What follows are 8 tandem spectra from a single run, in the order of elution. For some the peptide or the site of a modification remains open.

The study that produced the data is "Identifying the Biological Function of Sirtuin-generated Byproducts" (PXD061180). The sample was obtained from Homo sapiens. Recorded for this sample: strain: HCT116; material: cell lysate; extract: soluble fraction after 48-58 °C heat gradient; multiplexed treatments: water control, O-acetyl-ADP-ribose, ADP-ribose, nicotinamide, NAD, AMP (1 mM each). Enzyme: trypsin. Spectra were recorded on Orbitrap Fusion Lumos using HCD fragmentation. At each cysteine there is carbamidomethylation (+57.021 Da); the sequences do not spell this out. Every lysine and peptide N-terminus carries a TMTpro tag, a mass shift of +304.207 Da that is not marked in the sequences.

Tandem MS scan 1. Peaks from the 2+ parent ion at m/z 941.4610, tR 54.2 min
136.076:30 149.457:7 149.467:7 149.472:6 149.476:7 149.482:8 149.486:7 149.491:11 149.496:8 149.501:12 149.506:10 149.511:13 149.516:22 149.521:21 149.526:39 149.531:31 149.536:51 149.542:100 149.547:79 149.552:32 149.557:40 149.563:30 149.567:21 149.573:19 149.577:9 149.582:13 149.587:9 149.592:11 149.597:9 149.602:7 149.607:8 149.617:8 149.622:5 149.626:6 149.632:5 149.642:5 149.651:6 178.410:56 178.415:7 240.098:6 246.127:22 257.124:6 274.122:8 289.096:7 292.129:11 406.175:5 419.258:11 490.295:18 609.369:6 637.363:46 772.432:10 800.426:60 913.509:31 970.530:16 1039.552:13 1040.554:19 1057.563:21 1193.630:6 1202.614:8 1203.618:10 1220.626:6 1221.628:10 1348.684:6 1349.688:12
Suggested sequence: NAFYIGSYQQCIN - 0.99
What each peak is:
136.076 30 immonium Y
149.457 7 ?
149.467 7 ?
149.472 6 ?
149.476 7 ?
149.482 8 ?
149.486 7 ?
149.491 11 ?
149.496 8 ?
149.501 12 ?
149.506 10 ?
149.511 13 ?
149.516 22 ?
149.521 21 ?
149.526 39 ?
149.531 31 ?
149.536 51 ?
149.542 100 ?
149.547 79 ?
149.552 32 ?
149.557 40 ?
149.563 30 ?
149.567 21 ?
149.573 19 ?
149.577 9 ?
149.582 13 ?
149.587 9 ?
149.592 11 ?
149.597 9 ?
149.602 7 ?
149.607 8 ?
149.617 8 ?
149.622 5 ?
149.626 6 ?
149.632 5 ?
149.642 5 ?
149.651 6 ?
178.410 56 ?
178.415 7 ?
240.098 6 ?
246.127 22 ?
257.124 6 ?
274.122 8 ?
289.096 7 ?
292.129 11 ?
406.175 5 y3
419.258 11 b1
490.295 18 b2
609.369 6 a3
637.363 46 b3
772.432 10 a4
800.426 60 b4
913.509 31 b5
970.530 16 b6
1039.552 13 b7-H2O
1040.554 19 ?
1057.563 21 b7
1193.630 6 ?
1202.614 8 b8-H2O
1203.618 10 b8-H2O isotope
1220.626 6 b8
1221.628 10 ?
1348.684 6 b9
1349.688 12 ?

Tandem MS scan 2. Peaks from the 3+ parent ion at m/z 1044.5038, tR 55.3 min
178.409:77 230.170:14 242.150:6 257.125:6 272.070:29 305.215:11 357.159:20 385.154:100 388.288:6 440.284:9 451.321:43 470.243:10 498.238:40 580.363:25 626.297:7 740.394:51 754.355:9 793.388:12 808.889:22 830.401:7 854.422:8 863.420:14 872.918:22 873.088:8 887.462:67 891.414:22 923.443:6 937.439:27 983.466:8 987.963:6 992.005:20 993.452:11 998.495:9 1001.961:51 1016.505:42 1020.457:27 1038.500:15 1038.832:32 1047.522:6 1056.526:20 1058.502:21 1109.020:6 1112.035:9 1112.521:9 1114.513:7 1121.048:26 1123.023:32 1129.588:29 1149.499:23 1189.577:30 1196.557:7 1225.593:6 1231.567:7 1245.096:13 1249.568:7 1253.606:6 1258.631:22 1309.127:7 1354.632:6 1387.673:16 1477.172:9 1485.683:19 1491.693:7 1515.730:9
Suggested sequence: CQ[Ammonia-loss]LLQQHEEYQEELEFCEK - 0.25; alternatively CQLLQ[Ammonia-loss]QHEEYQEELEFCEK - 0.25; alternatively CQLLQQ[Ammonia-loss]HEEYQEELEFCEK - 0.25
These differ only in where the modification sits.
What each peak is (top candidate):
178.409 77 ?
230.170 14 ?
242.150 6 int(LQ)
257.125 6 int(QQ)
272.070 29 ?
305.215 11 whole tag
357.159 20 ?
385.154 100 ?
388.288 6 ?
440.284 9 ?
451.321 43 y1
470.243 10 ?
498.238 40 ?
580.363 25 y2
626.297 7 ?
740.394 51 y3
754.355 9 ?
793.388 12 ?
808.889 22 b10^2+
830.401 7 ?
854.422 8 ?
863.420 14 ?
872.918 22 b11^2+
873.088 8 ?
887.462 67 y4
891.414 22 ?
923.443 6 ?
937.439 27 b12^2+
983.466 8 ?
987.963 6 ?
992.005 20 ?
993.452 11 b13-NH3^2+
998.495 9 y5-H2O
1001.961 51 b13^2+
1016.505 42 y5
1020.457 27 ?
1038.500 15 parent-H2O^3+
1038.832 32 parent-NH3^3+
1047.522 6 ?
1056.526 20 ?
1058.502 21 b14^2+
1109.020 6 ?
1112.035 9 ?
1112.521 9 ?
1114.513 7 b15-NH3^2+
1121.048 26 ?
1123.023 32 b15^2+
1129.588 29 y6
1149.499 23 ?
1189.577 30 ?
1196.557 7 b16^2+
1225.593 6 ?
1231.567 7 ?
1245.096 13 ?
1249.568 7 ?
1253.606 6 ?
1258.631 22 y7
1309.127 7 ?
1354.632 6 ?
1387.673 16 y8
1477.172 9 ?
1485.683 19 ?
1491.693 7 ?
1515.730 9 y9

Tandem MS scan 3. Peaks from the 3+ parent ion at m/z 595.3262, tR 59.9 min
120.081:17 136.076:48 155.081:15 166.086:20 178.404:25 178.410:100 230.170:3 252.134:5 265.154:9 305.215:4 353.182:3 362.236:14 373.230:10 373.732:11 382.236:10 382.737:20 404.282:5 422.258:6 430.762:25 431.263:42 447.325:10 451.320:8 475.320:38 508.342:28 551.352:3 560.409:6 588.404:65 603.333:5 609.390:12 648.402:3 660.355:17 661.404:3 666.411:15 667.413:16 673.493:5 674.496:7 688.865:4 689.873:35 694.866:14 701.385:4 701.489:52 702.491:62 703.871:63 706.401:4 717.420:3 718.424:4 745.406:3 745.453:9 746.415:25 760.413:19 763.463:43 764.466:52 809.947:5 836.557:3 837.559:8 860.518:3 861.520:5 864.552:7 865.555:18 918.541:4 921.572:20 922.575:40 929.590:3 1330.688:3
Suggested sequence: VFEGNRPTNSIVF - 0.99
What each peak is:
120.081 17 immonium F
136.076 48 ?
155.081 15 ?
166.086 20 y1
178.404 25 ?
178.410 100 ?
230.170 3 ?
252.134 5 ?
265.154 9 y2
305.215 4 whole tag
353.182 3 ?
362.236 14 ?
373.230 10 ?
373.732 11 ?
382.236 10 ?
382.737 20 ?
404.282 5 b1
422.258 6 ?
430.762 25 ?
431.263 42 ?
447.325 10 ?
451.320 8 ?
475.320 38 ?
508.342 28 ?
551.352 3 b2
560.409 6 ?
588.404 65 ?
603.333 5 b8^2+
609.390 12 ?
648.402 3 ?
660.355 17 b9^2+
661.404 3 ?
666.411 15 ?
667.413 16 ?
673.493 5 ?
674.496 7 ?
688.865 4 ?
689.873 35 ?
694.866 14 b10-H2O^2+
701.385 4 ?
701.489 52 ?
702.491 62 ?
703.871 63 b10^2+
706.401 4 ?
717.420 3 ?
718.424 4 ?
745.406 3 ?
745.453 9 ?
746.415 25 ?
760.413 19 b11^2+
763.463 43 ?
764.466 52 ?
809.947 5 b12^2+
836.557 3 ?
837.559 8 ?
860.518 3 ?
861.520 5 ?
864.552 7 ?
865.555 18 ?
918.541 4 ?
921.572 20 ?
922.575 40 ?
929.590 3 ?
1330.688 3 ?

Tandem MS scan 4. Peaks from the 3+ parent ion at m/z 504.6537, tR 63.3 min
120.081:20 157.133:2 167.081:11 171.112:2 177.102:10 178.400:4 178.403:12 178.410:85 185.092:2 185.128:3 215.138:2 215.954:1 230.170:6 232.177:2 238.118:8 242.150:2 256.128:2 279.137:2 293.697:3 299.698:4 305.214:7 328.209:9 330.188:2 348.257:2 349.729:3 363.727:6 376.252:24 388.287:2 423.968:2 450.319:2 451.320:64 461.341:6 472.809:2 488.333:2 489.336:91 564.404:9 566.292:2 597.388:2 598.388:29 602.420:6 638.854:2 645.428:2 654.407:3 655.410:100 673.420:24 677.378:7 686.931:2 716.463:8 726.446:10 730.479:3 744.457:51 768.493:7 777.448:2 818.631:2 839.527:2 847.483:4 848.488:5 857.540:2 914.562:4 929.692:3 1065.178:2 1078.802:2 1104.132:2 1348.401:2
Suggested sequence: AIPSALGFK - 0.99
What each peak is:
120.081 20 immonium F
157.133 2 int(AL-CO)
167.081 11 int(PS-H2O)
171.112 2 int(LG)
177.102 10 ?
178.400 4 ?
178.403 12 ?
178.410 85 ?
185.092 2 int(PS)
185.128 3 int(AL)
215.138 2 ?
215.954 1 ?
230.170 6 ?
232.177 2 ?
238.118 8 int(PSA-H2O)
242.150 2 int(ALG)
256.128 2 int(PSA)
279.137 2 ?
293.697 3 ?
299.698 4 y2^2+
305.214 7 whole tag
328.209 9 y3^2+
330.188 2 ?
348.257 2 a1
349.729 3 ?
363.727 6 ?
376.252 24 b1
388.287 2 ?
423.968 2 ?
450.319 2 ?
451.320 64 y1
461.341 6 a2
472.809 2 ?
488.333 2 ?
489.336 91 b2
564.404 9 ?
566.292 2 ?
597.388 2 ?
598.388 29 y2
602.420 6 ?
638.854 2 ?
645.428 2 a4
654.407 3 ?
655.410 100 y3
673.420 24 b4
677.378 7 ?
686.931 2 ?
716.463 8 a5
726.446 10 b5-H2O
730.479 3 ?
744.457 51 b5
768.493 7 y4
777.448 2 ?
818.631 2 ?
839.527 2 y5
847.483 4 ?
848.488 5 ?
857.540 2 b6
914.562 4 b7
929.692 3 ?
1065.178 2 ?
1078.802 2 ?
1104.132 2 ?
1348.401 2 ?

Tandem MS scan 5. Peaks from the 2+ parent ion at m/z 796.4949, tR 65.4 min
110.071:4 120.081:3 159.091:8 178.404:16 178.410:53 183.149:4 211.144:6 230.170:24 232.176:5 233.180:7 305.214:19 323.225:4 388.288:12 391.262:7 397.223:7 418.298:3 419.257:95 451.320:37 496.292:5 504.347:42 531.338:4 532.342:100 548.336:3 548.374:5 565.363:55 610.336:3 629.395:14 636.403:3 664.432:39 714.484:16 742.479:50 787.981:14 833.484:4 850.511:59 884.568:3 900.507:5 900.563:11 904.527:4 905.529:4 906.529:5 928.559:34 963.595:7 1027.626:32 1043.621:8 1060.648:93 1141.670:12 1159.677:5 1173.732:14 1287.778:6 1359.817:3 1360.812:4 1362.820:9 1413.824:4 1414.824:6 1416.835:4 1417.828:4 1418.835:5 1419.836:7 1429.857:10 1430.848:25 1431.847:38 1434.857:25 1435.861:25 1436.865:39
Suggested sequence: NLPIWVNK - 0.99
What each peak is:
110.071 4 ?
120.081 3 ?
159.091 8 immonium W
178.404 16 ?
178.410 53 ?
183.149 4 int(LP-CO)
211.144 6 int(LP)
230.170 24 ?
232.176 5 ?
233.180 7 ?
305.214 19 whole tag
323.225 4 ?
388.288 12 ?
391.262 7 a1
397.223 7 int(PIW)
418.298 3 ?
419.257 95 b1
451.320 37 y1
496.292 5 int(PIWV)
504.347 42 a2
531.338 4 ?
532.342 100 b2
548.336 3 y2-NH3
548.374 5 ?
565.363 55 y2
610.336 3 int(PIWVN)
629.395 14 b3
636.403 3 ?
664.432 39 y3
714.484 16 a4
742.479 50 b4
787.981 14 parent-NH3^2+
833.484 4 y4-NH3
850.511 59 y4
884.568 3 ?
900.507 5 ?
900.563 11 a5
904.527 4 ?
905.529 4 ?
906.529 5 ?
928.559 34 b5
963.595 7 y5
1027.626 32 b6
1043.621 8 y6-NH3
1060.648 93 y6
1141.670 12 b7
1159.677 5 ?
1173.732 14 y7
1287.778 6 ?
1359.817 3 ?
1360.812 4 ?
1362.820 9 ?
1413.824 4 ?
1414.824 6 ?
1416.835 4 ?
1417.828 4 ?
1418.835 5 ?
1419.836 7 ?
1429.857 10 ?
1430.848 25 ?
1431.847 38 ?
1434.857 25 ?
1435.861 25 ?
1436.865 39 ?

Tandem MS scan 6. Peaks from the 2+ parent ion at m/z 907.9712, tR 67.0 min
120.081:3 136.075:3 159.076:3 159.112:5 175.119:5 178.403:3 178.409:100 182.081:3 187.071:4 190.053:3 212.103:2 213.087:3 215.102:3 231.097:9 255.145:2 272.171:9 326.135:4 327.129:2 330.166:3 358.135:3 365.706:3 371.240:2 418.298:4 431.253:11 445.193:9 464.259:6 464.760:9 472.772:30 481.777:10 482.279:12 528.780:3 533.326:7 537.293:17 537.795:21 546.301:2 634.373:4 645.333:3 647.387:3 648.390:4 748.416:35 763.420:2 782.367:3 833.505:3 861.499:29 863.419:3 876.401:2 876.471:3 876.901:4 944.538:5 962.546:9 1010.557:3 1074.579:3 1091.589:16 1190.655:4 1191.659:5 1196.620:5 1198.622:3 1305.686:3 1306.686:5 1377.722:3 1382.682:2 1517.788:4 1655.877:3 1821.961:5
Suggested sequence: LDTNITEVDAASVY - 0.99
What each peak is:
120.081 3 ?
136.075 3 immonium Y
159.076 3 ?
159.112 5 ?
175.119 5 ?
178.403 3 ?
178.409 100 ?
182.081 3 y1
187.071 4 ?
190.053 3 ?
212.103 2 ?
213.087 3 ?
215.102 3 ?
231.097 9 ?
255.145 2 ?
272.171 9 ?
326.135 4 ?
327.129 2 ?
330.166 3 int(TEV)
358.135 3 ?
365.706 3 ?
371.240 2 ?
418.298 4 b1
431.253 11 ?
445.193 9 int(TEVD)
464.259 6 ?
464.760 9 ?
472.772 30 ?
481.777 10 ?
482.279 12 ?
528.780 3 ?
533.326 7 b2
537.293 17 ?
537.795 21 ?
546.301 2 ?
634.373 4 b3
645.333 3 ?
647.387 3 ?
648.390 4 ?
748.416 35 b4
763.420 2 ?
782.367 3 ?
833.505 3 a5
861.499 29 b5
863.419 3 ?
876.401 2 ?
876.471 3 ?
876.901 4 ?
944.538 5 b6-H2O
962.546 9 b6
1010.557 3 ?
1074.579 3 ?
1091.589 16 b7
1190.655 4 b8
1191.659 5 b8 isotope
1196.620 5 ?
1198.622 3 ?
1305.686 3 b9
1306.686 5 b9 isotope
1377.722 3 ?
1382.682 2 ?
1517.788 4 ?
1655.877 3 ?
1821.961 5 ?

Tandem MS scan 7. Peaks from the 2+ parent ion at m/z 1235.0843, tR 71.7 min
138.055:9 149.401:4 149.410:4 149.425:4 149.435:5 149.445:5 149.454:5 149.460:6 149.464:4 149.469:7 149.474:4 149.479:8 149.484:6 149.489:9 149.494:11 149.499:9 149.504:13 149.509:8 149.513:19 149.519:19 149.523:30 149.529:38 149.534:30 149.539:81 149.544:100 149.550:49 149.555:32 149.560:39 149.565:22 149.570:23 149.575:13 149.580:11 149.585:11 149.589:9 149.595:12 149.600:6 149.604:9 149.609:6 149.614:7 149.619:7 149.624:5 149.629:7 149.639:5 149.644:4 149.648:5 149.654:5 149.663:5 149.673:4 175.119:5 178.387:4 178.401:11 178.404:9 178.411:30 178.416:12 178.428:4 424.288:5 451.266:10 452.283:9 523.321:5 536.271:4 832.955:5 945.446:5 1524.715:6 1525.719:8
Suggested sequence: FACFDEEATGTIQEDYLR - 0.60
What each peak is:
138.055 9 ?
149.401 4 ?
149.410 4 ?
149.425 4 ?
149.435 5 ?
149.445 5 ?
149.454 5 ?
149.460 6 ?
149.464 4 ?
149.469 7 ?
149.474 4 ?
149.479 8 ?
149.484 6 ?
149.489 9 ?
149.494 11 ?
149.499 9 ?
149.504 13 ?
149.509 8 ?
149.513 19 ?
149.519 19 ?
149.523 30 ?
149.529 38 ?
149.534 30 ?
149.539 81 ?
149.544 100 ?
149.550 49 ?
149.555 32 ?
149.560 39 ?
149.565 22 ?
149.570 23 ?
149.575 13 ?
149.580 11 ?
149.585 11 ?
149.589 9 ?
149.595 12 ?
149.600 6 ?
149.604 9 ?
149.609 6 ?
149.614 7 ?
149.619 7 ?
149.624 5 ?
149.629 7 ?
149.639 5 ?
149.644 4 ?
149.648 5 ?
149.654 5 ?
149.663 5 ?
149.673 4 ?
175.119 5 y1
178.387 4 ?
178.401 11 ?
178.404 9 ?
178.411 30 ?
178.416 12 ?
178.428 4 ?
424.288 5 a1
451.266 10 y3
452.283 9 b1
523.321 5 b2
536.271 4 ?
832.955 5 ?
945.446 5 b5
1524.715 6 y13
1525.719 8 y13 isotope

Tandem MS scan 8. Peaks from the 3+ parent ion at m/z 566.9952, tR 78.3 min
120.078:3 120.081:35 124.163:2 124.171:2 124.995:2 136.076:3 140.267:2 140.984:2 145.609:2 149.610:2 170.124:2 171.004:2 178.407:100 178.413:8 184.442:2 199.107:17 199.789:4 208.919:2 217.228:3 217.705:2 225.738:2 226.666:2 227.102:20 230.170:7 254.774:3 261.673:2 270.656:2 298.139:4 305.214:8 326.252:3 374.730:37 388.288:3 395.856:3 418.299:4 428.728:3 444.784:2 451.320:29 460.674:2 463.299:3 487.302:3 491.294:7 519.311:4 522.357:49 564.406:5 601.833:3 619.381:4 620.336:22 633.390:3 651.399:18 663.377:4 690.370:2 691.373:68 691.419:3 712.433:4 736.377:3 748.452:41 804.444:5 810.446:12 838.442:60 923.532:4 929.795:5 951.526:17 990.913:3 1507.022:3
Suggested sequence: WEAFLPEAK - 0.99
What each peak is:
120.078 3 ?
120.081 35 immonium F
124.163 2 ?
124.171 2 ?
124.995 2 ?
136.076 3 ?
140.267 2 ?
140.984 2 ?
145.609 2 ?
149.610 2 ?
170.124 2 ?
171.004 2 ?
178.407 100 ?
178.413 8 ?
184.442 2 ?
199.107 17 int(PE-CO)
199.789 4 ?
208.919 2 ?
217.228 3 ?
217.705 2 ?
225.738 2 ?
226.666 2 ?
227.102 20 int(PE)
230.170 7 ?
254.774 3 ?
261.673 2 ?
270.656 2 ?
298.139 4 int(PEA)
305.214 8 whole tag
326.252 3 ?
374.730 37 y4^2+
388.288 3 ?
395.856 3 ?
418.299 4 ?
428.728 3 ?
444.784 2 ?
451.320 29 y1
460.674 2 ?
463.299 3 a1
487.302 3 ?
491.294 7 b1
519.311 4 ?
522.357 49 y2
564.406 5 ?
601.833 3 ?
619.381 4 ?
620.336 22 b2
633.390 3 y3-H2O
651.399 18 y3
663.377 4 a3
690.370 2 ?
691.373 68 b3
691.419 3 ?
712.433 4 ?
736.377 3 ?
748.452 41 y4
804.444 5 ?
810.446 12 a4
838.442 60 b4
923.532 4 a5
929.795 5 ?
951.526 17 b5
990.913 3 ?
1507.022 3 ?